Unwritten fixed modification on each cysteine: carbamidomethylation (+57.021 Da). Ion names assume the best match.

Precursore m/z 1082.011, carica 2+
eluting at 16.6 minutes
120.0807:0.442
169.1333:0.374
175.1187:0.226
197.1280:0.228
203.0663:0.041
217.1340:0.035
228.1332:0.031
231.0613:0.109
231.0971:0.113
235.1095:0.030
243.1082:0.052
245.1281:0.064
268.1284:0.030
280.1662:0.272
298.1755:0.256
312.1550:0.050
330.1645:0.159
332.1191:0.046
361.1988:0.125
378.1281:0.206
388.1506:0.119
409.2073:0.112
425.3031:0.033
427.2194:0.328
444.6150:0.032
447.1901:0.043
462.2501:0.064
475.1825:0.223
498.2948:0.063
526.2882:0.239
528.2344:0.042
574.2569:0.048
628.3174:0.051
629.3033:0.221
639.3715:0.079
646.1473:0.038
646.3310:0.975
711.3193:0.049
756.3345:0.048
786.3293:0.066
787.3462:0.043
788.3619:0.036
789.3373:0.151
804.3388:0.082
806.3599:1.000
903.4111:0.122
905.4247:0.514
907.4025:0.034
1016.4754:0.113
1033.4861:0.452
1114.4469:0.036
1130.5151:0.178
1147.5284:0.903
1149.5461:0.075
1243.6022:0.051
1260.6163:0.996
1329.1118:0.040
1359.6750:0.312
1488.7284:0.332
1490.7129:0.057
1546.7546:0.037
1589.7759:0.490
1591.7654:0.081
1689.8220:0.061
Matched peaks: 175.1187 is y1 +R, 361.1988 is y2 +W, 462.2501 is y3 +T, 646.3310 is y5 +PS, 806.3599 is y6 +C, 905.4247 is y7 +V, 1033.4861 is y8 +Q, 1147.5284 is y9 +N, 1260.6163 is y10 +L, 1359.6750 is y11 +V, 1488.7284 is y12 +E, 1589.7759 is y13 +T, 231.0613 is b2 +DD, 378.1281 is b3 +F, 475.1825 is b4 +P, 574.2569 is b5 +V, 804.3388 is b7 +TE, 903.4111 is b8 +V, 628.3174 is y5-H2O, 629.3033 is y5-NH3, 789.3373 is y6-NH3, 1243.6022 is y10-NH3, 786.3293 is b7-H2O, 203.0663 is a2, 447.1901 is a4, 169.1333 is int. PV-CO, 197.1280 is int. PV, 217.1340 is int. FP-CO, 228.1332 is int. LN, 231.0971 is int. TE, 243.1082 is int. NQ, 245.1281 is int. FP, 280.1662 is int. PVT-H2O, 298.1755 is int. PVT, 312.1550 is int. VTE-H2O, 330.1645 is int. VTE, 427.2194 is int. PVTE, 526.2882 is int. PVTEV, 639.3715 is int. PVTEVL, 120.0807 is F immonium
Possible identities: {"DDFPVTEVLNQVCPSTWR": "99%"}
Theoretical neutral mass: 2162.0103 Da | Matched intensity: 88% | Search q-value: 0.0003 | Measured neutral mass: 2162.007 Da

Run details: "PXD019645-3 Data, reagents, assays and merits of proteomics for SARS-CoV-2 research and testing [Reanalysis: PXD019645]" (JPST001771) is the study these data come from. Recorded for this sample: material: cells. Cleaved with trypsin. The mass spectrometer was Orbitrap Fusion Lumos.